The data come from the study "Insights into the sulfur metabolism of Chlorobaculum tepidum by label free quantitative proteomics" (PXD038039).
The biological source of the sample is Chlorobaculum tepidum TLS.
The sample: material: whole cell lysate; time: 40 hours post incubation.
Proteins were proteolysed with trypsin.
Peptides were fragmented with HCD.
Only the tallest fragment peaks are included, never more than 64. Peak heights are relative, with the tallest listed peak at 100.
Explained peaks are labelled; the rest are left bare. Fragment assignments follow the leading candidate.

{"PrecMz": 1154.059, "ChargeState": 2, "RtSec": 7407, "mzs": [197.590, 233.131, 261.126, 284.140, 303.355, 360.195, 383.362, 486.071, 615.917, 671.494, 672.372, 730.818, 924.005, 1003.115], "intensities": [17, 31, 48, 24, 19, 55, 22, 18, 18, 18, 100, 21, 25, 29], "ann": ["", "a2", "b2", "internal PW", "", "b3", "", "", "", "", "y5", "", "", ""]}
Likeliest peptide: M(ox)LVQSIGSNESVTGTDPWIEK (confidence 60%)